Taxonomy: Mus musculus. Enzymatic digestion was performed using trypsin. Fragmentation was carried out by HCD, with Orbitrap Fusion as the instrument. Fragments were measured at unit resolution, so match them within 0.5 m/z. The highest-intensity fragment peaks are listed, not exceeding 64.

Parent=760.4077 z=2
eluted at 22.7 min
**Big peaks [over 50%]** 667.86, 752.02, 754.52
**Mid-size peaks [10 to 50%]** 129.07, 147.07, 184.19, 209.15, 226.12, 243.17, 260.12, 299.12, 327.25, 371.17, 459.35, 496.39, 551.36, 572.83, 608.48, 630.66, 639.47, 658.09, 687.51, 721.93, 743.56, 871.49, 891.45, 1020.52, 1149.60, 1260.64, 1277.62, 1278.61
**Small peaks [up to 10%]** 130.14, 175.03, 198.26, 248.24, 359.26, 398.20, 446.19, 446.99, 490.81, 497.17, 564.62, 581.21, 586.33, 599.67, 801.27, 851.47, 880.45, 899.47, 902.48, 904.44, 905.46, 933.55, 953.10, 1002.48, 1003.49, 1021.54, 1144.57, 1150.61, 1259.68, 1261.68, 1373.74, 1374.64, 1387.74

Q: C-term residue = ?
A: It is lysine (K).

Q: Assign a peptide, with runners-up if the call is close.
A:
  NKQEEFQKEVLK, 0.99

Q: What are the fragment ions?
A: 147.07 [y1]; 260.12 [y2]; 359.26 [y3]; 891.45 [y7]; 446.19 [y7^2]; 1020.52 [y8]; 1149.60 [y9]; 1277.62 [y10]; 639.47 [y10^2]; 243.17 [b2]; 371.17 [b3]; 904.44 [b7]; 581.21 [b9^2]; 1260.64 [b10]; 1373.74 [b11]; 687.51 [b11^2]; 129.07 [y1-H2O]; 1002.48 [y8-H2O]; 1259.68 [y10-H2O]; 1387.74 [y11-H2O]; 226.12 [b2-NH3]; 1144.57 [b9-NH3]; 905.46 [b7 M+1]; 1021.54 [y8 M+1]; 1150.61 [y9 M+1]; 1261.68 [b10 M+1]; 1278.61 [y10 M+1]; 1374.64 [b11 M+1]